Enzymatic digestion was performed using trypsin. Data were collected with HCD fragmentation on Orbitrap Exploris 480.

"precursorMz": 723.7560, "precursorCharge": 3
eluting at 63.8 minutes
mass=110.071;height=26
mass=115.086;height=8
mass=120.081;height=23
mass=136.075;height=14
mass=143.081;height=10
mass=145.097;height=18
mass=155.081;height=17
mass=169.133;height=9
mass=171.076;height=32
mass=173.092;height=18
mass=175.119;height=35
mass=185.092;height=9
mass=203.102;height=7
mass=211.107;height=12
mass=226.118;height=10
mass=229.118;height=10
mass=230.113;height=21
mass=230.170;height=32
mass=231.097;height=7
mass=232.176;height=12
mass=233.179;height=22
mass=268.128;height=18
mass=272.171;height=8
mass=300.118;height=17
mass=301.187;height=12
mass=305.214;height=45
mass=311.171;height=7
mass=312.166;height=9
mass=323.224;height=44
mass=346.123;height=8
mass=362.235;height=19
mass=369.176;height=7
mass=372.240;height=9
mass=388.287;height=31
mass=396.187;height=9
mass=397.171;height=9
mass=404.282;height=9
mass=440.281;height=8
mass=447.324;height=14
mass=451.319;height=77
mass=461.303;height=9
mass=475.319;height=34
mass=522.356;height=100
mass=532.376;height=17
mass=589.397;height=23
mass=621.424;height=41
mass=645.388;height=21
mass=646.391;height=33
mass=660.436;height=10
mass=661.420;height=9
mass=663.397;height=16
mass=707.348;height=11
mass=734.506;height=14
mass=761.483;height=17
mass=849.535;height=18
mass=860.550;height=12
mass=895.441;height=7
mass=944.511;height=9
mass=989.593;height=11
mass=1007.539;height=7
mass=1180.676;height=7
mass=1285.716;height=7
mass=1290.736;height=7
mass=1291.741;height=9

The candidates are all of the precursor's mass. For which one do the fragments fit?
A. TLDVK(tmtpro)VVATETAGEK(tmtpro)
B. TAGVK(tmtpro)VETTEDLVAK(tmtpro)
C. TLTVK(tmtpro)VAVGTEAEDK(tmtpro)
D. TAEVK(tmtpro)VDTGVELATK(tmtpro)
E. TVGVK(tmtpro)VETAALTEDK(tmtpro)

Answer: B

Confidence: very strong, 99%
Ion assignments: 451.319 (y1+) | 522.356 (y2+) | 621.424 (y3+) | 734.506 (y4+) | 849.535 (y5+) | 1180.676 (y8+) | 173.092 (b2+) | 230.113 (b3+) | 761.483 (b5+) | 860.550 (b6+) | 989.593 (b7+) | 155.081 (b2-H2O+) | 311.171 (b4-H2O+) | 372.240 (b5-H2O++) | 145.097 (a2+) | 346.123 (internal TED) | 589.397 (internal GVK(tmtpro)) | 660.436 (internal AGVK(tmtpro)) | 661.420 (internal K(tmtpro)VE) | 305.214 (whole tag)